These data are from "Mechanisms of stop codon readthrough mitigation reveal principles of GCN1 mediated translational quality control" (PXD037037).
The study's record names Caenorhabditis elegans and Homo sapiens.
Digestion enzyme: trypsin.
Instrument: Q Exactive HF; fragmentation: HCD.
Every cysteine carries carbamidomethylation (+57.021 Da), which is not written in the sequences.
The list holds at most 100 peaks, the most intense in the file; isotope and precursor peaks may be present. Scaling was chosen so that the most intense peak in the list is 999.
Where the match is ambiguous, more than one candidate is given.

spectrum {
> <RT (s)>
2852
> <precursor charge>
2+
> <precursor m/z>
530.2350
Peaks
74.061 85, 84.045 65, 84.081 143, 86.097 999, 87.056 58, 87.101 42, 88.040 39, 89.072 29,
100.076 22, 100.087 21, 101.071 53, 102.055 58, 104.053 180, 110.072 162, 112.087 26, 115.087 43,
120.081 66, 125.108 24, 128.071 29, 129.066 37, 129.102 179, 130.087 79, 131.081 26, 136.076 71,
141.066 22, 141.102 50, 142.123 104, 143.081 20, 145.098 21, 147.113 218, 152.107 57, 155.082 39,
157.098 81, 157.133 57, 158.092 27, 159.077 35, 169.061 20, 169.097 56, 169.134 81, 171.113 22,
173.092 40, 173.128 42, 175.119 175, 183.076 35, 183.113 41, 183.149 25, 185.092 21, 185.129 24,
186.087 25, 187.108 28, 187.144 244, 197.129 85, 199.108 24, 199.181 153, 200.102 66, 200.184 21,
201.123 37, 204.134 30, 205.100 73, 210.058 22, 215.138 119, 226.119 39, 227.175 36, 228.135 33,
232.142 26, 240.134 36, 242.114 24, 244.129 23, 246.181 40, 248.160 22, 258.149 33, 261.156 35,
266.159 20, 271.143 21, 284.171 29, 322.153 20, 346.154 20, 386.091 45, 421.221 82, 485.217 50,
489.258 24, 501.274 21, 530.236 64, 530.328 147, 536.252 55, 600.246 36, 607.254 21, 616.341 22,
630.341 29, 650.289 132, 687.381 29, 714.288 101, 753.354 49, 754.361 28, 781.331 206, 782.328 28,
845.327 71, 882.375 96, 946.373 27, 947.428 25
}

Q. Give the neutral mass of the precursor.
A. 1058.455 Da, found by subtracting 1.00728 from the m/z and multiplying the difference by 2.

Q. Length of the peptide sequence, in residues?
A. 8 residues long.

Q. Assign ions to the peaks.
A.
m/z 74.061: immonium T
m/z 86.097: immonium L/I
m/z 87.056: immonium N
m/z 87.101: immonium L/I iso1
m/z 88.040: immonium D
m/z 104.053: immonium M
m/z 112.087: immonium R-NH3
m/z 136.076: immonium Y
m/z 158.092: y1-NH3
m/z 175.119: y1
m/z 187.144: a2
m/z 197.129: b2-H2O
m/z 215.138: b2
m/z 322.153: y2
m/z 421.221: y3-CH4SO
m/z 485.217: y3
m/z 530.236: prec++
m/z 600.246: y4
m/z 650.289: y5-CH4SO
m/z 714.288: y5
m/z 781.331: y6-CH4SO
m/z 782.328: y6-CH4SO iso1
m/z 845.327: y6
m/z 882.375: y7-CH4SO
m/z 946.373: y7

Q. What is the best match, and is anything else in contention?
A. LTMNDYM(ox)R, 99%

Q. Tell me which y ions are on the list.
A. y1, y2, y3, y4, y5, y6 and y7.

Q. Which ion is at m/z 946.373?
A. The annotation at m/z 946.373 is y7, which stands for the last 7 residues (TMNDYMR), charge 1+.

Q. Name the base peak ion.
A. The ion observed at m/z 86.097 is immonium L/I. It represents the immonium ion of leucine or isoleucine.

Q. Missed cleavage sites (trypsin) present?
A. Zero missed sites.